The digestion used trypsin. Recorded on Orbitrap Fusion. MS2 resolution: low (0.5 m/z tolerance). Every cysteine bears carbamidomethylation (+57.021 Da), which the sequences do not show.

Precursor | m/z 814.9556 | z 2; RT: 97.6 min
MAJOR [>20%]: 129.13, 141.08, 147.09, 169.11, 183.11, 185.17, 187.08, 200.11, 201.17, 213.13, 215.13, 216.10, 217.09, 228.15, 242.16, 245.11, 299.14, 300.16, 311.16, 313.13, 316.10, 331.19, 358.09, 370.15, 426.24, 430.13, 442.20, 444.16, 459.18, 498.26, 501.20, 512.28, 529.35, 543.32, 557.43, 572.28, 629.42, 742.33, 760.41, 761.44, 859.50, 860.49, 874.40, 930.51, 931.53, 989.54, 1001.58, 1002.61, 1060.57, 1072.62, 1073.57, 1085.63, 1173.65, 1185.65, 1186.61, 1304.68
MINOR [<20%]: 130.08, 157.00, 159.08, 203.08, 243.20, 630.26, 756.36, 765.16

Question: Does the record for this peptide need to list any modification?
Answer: The answer is no.

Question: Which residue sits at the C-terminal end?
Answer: That is lysine (K).

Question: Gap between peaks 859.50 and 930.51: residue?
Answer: The gap is 71.01, which matches alanine (A), residue mass 71.04.

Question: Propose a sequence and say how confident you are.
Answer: LDSQLAAAVMGIQAIK
Conf.: 0.99

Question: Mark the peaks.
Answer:
| m/z | ion |
|---|---|
| 459.18 | y4 |
| 1072.62 | y11 |
| 1001.58 | y10 |
| 331.19 | y3 |
| 859.50 | y8 |
| 313.13 | y3-H2O |
| 760.41 | y7 |
| 426.24 | b4-H2O |
| 430.13 | y8²⁺ |
| 444.16 | b4 |
| 930.51 | y9 |
| 1002.61 | y10 iso1 |
| 316.10 | b3 |
| 501.20 | y10²⁺ |
| 860.49 | y8 iso1 |
| 242.16 | y2-H2O |
| 129.13 | y1-H2O |
| 1185.65 | y12 |
| 629.42 | y6 |
| 931.53 | y9 iso1 |
| 147.09 | y1 |
| 742.33 | y7-H2O or a8 |
| 572.28 | y5 |

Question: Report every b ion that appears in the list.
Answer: b3 and b4.

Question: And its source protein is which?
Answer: Chorismate synthase (aroC, A0QWQ9), residues 243 to 258.

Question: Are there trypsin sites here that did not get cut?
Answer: There are none.